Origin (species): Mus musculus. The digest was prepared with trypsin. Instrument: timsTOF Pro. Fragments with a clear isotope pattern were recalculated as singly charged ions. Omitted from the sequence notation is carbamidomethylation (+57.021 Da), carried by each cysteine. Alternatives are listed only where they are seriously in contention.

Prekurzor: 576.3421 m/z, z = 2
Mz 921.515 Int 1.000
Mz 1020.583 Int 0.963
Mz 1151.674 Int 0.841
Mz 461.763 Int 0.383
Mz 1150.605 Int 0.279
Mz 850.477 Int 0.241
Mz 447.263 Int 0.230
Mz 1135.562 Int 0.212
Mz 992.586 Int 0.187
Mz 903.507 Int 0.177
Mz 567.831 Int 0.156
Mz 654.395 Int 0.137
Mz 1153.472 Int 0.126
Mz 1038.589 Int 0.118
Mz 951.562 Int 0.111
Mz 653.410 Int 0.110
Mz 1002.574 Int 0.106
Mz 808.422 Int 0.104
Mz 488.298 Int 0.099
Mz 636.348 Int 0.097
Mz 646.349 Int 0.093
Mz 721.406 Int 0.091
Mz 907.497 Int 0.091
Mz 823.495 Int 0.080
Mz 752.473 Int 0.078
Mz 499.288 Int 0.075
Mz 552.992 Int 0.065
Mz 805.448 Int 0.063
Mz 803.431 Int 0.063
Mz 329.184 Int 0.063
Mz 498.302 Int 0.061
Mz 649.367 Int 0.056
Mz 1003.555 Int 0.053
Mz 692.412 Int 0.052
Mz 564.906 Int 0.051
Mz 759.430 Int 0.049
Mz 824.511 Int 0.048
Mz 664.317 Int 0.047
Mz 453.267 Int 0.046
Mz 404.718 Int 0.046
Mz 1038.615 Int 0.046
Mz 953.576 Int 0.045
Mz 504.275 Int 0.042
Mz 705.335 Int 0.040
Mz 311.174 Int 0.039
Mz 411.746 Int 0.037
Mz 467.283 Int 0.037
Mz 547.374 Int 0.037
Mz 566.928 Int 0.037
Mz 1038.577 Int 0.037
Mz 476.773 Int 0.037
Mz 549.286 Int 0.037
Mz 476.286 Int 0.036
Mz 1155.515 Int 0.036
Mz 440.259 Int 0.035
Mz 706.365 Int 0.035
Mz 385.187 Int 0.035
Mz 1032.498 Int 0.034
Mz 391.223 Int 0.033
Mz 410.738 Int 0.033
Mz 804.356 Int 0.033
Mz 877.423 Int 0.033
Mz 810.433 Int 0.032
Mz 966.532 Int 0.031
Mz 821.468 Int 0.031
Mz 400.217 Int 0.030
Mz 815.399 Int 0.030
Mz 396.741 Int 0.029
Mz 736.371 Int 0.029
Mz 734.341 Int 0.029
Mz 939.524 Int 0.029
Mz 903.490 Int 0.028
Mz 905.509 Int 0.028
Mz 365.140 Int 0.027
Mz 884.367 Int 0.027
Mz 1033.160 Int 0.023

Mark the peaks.
653.410 = y5, 752.473 = y6 +V, 823.495 = y7 +A, 951.562 = y8 +Q, 476.286 = y8 2+, 1038.589 = y9 +S, 329.184 = b3 +LSQ, 400.217 = b4 +A, 499.288 = b5 +V, 636.348 = b6 +H, 850.477 = b7 +K[+86.0368], 921.515 = b8 +A, 1020.583 = b9 +V, 311.174 = b3-H2O, 903.507 = b8-H2O, 1002.574 = b9-H2O, 1003.555 = b9-NH3, 992.586 = a9, 567.831 = p-NH3 2+, 1151.674 = p

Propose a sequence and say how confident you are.
LSQAVHK[+86.0368]AVL
How sure: 90%

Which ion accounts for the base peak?
Identity of m/z 921.515: b8 - the first 8 residues (LSQAVHKA), charge 1+.